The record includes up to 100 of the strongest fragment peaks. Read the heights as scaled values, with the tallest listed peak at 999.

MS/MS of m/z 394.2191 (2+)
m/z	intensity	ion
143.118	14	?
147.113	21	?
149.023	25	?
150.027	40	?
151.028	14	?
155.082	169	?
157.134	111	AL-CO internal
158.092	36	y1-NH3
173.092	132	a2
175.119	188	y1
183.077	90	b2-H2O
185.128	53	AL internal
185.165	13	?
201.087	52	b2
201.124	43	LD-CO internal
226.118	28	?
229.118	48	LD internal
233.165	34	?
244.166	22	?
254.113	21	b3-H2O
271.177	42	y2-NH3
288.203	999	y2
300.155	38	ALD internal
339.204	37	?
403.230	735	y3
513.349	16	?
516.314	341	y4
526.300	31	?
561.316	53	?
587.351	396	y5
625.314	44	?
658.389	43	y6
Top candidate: EAALDLR
Conf.: 0.99
Competing matches: -
Mods: none; Theoretical neutral mass: 786.4236 Da; Intensity explained: 86%; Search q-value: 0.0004; Measured neutral mass: 786.424 Da; Order not shown by the fragments: none

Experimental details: Biological source: Mus musculus. Sample details: material: RNA pull-down eluate from differentiated neuronal cell lysate; extract: desthiobiotinylated RNA affinity purification. The proteins underwent trypsin digestion. These spectra were measured on Q Exactive HF. These are deconvoluted peaks, so an ion of higher charge, the precursor included, can appear at its 1+ m/z.